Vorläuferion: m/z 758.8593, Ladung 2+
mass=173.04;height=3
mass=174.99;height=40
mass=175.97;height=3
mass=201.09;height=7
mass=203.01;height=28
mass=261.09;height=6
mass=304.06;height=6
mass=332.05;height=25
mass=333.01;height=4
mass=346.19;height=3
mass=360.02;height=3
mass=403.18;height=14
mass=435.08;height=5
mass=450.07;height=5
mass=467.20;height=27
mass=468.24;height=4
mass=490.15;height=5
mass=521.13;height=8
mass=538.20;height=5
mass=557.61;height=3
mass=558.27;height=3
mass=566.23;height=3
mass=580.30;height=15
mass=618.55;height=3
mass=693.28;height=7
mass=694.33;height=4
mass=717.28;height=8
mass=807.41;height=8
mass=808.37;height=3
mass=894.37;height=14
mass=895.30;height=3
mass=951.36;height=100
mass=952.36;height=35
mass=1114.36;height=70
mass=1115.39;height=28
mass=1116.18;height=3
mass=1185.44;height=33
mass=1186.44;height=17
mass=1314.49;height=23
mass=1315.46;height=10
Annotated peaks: 174.99 (y1+ or a2+) | 203.01 (b2+) | 332.05 (b3+) | 403.18 (b4+) | 450.07 (y3-NH3+) | 467.20 (y3+) | 468.24 (y3+ isotope) | 538.20 (a5+) | 557.61 (y9++) | 566.23 (b5+) | 580.30 (y4+) | 693.28 (y5+) | 807.41 (y6+) | 808.37 (y6+ isotope) | 894.37 (y7+) | 895.30 (y7+ isotope) | 951.36 (y8+) | 952.36 (y8+ isotope) | 1114.36 (y9+) | 1115.39 (y9+ isotope) | 1185.44 (y10+) | 1186.44 (y10+ isotope) | 1314.49 (y11+) | 1315.46 (y11+ isotope)
Ranked matches:
* AMEAYGSNLIYER (prob. 99%)
Precursor error: +0.8 ppm; Explained intensity: 88%; Backbone bonds with an ion: 9 of 12; Protein match: CTP synthase (pyrG, D6GSP4); Protein's organism: Filifactor alocis

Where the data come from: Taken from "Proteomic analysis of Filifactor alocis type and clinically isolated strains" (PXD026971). Taxon: Filifactor alocis. Plate-grown cells (FAA, anaerobic, 3 days) suspended in PBS, digested with PreOmics iST kit; nano-LC C18 (EASY-Spray) 110 min gradient, Orbitrap Fusion DDA, HCD ion trap MS/MS; pooled reference sample for Progenesis label-free quantification. Conditions of this sample: material: cells; medium: fastidious anaerobe agar; time: 3 days; extract: tryptic digest (PreOmics iST). Digestion of the proteins employed trypsin. Tandem mass spectra were obtained on Orbitrap Fusion by means of HCD fragmentation. Fragment masses are of low resolution, good to about 0.5 m/z.